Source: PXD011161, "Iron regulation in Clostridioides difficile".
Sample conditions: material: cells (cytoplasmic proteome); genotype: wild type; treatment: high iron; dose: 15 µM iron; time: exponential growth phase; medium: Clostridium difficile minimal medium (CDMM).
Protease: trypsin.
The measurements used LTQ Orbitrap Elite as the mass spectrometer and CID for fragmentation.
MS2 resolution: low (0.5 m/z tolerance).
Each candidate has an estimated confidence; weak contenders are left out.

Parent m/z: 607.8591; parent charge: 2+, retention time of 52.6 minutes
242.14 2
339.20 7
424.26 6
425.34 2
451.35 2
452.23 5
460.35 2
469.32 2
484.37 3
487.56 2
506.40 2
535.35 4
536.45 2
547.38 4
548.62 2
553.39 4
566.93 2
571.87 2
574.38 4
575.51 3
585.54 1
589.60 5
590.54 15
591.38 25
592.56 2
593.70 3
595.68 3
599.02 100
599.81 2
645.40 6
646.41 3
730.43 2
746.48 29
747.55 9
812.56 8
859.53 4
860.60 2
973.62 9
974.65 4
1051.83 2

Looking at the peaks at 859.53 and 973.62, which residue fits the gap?
It works out to 114.09, which fits asparagine (N) (residue mass 114.04).

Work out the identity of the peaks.
339.20 [b(3)-NH3], 451.35 [b(4)-H2O], 452.23 [b(4)-NH3], 460.35 [y(4)], 469.32 [b(4)], 487.56 [y(9)^2], 553.39 [b(5)-NH3], 574.38 [y(5)], 599.02 [precursor-H2O^2], 645.40 [y(6)], 646.41 [y(6) isotope], 746.48 [y(7)], 747.55 [y(7) isotope], 859.53 [y(8)], 860.60 [y(8) isotope], 973.62 [y(9)], 974.65 [y(9) isotope]

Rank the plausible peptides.
1. QLNITANSIIK (prob. 0.99)